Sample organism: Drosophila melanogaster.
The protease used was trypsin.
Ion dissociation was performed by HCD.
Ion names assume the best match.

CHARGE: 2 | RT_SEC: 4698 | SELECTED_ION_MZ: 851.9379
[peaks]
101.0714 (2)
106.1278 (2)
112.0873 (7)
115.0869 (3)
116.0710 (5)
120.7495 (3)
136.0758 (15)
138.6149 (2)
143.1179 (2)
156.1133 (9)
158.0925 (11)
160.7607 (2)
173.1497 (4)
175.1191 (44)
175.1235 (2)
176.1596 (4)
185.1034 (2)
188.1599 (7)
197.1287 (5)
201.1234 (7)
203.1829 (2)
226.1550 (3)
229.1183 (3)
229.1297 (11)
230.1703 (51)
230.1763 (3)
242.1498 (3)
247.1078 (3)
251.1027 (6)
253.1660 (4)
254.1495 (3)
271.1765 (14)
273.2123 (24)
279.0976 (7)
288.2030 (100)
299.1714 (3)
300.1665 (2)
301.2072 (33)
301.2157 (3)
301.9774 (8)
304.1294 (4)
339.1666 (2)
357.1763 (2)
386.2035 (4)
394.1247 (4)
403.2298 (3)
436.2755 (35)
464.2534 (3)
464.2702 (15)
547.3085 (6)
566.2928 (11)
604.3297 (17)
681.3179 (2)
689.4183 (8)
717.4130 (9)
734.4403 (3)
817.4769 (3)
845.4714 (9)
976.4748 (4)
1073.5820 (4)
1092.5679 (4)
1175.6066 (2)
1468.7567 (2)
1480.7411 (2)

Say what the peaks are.
101.07  immonium Q
112.09  immonium R-NH3
136.08  immonium Y
158.09  y1-NH3
175.12  y1
201.12  internal-ID-CO
229.12  internal-ID
230.17  intact tag
242.15  internal-LQ
251.10  internal-DY-CO
271.18  y2-NH3
273.21  a1
279.10  internal-DY
288.20  y2
299.17  internal-GLQ
301.21  b1
357.18  internal-QID
386.20  y3-NH3
394.12  internal-DYD
403.23  y3
436.28  a2
464.27  b2
547.31  b3-CH4SO
566.29  y4
604.33  b4-CH4SO
681.32  y5
717.41  b5-CH4SO
845.47  b6-CH4SO
1073.58  b8-CH4SO
1092.57  y9
1175.61  y10-CH4SO

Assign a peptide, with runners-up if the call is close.
1. (+229.16)-AYM(+15.99)GLQIDYDLR 99%

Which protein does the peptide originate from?
Vitellogenin-3 (Yp3, P06607), residues 376 to 387 (other genes whose proteins hold it: 1).

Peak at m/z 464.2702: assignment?
m/z 464.2702, ion b2, the first 2 residues (AY), charge 1+.

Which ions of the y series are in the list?
y1, y2, y3, y4, y5 and y9.

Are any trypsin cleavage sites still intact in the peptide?
Missed cleavages: none.